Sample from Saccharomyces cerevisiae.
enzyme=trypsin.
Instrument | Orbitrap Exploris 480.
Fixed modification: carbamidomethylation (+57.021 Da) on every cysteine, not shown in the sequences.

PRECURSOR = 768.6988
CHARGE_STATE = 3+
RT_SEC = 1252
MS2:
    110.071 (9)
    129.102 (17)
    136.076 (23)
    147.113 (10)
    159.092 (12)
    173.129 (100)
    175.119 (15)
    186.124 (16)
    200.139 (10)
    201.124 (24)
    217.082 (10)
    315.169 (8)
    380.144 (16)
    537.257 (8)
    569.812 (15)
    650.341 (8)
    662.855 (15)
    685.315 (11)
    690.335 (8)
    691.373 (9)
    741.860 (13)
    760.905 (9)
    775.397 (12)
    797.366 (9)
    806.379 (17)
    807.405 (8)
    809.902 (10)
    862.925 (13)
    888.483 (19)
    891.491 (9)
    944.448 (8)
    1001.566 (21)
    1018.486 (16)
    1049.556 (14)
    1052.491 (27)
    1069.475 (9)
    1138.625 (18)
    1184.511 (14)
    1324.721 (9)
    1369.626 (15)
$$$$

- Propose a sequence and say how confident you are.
  SISEYIEIGKDTYDEEKER, very high, 99%

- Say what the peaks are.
  175.119: y1, 690.335: y5, 1069.475: y8, 1184.511: y9, 1369.626: y11, 685.315: y11++, 741.860: y12++, 806.379: y13++, 862.925: y14++, 944.448: y15++, 1052.491: y17++, 201.124: b2, 797.366: y13-H2O++, 173.129: a2, 186.124: int GK, 217.082: int SE, 380.144: int SEY, 136.076: imm Y

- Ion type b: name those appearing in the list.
  b2.

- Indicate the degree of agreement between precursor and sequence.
  From the calculated m/z, 768.7008, an error of -2.6 ppm follows.

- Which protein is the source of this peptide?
  Cullin-8 (RTT101, P47050), residues 327 to 345.

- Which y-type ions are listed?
  y1, y5, y8, y9, y11, y12, y13, y14, y15 and y17.